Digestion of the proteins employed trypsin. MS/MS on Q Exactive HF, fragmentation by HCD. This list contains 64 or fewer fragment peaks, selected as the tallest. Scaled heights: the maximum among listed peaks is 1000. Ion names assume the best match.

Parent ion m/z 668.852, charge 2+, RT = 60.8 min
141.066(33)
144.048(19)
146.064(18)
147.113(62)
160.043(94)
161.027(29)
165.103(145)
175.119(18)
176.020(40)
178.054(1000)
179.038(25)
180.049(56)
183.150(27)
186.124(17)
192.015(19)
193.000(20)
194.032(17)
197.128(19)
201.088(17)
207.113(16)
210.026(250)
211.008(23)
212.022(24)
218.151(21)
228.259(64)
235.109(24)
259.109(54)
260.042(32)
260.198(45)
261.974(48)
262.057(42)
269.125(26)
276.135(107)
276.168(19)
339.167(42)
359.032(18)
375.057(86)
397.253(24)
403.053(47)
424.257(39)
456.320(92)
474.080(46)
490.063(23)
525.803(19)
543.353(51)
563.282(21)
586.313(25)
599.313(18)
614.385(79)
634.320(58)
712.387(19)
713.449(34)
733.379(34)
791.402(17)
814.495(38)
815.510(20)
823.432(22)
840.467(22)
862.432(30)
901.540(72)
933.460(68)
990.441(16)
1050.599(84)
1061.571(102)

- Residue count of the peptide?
  12 residues long.

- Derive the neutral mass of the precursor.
  A neutral mass of 1335.689 Da follows from (m/z − 1.00728) × 2.

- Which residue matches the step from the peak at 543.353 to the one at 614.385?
  Gap 71.032: alanine (A), residue mass 71.037.

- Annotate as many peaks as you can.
  b2: 276.135
y10: 1061.571
y4: 456.320
y6: 614.385
y9: 901.540
y1: 147.113
b2-NH3: 259.109
y5: 543.353
y2: 260.198
y11-H2O(2+): 586.313

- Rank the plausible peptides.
  #1 FQC(cam)STVASPVLK (0.99)

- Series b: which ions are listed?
  b2.

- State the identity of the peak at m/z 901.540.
  m/z 901.540 is identified as y9, representing the last 9 residues (STVASPVLK), charge 1+.

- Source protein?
  EH domain-containing protein 3 (LOC112468395, A0A6J1RKN3, Temnothorax curvispinosus), residues 134 to 145 (other genes whose proteins hold it: 1).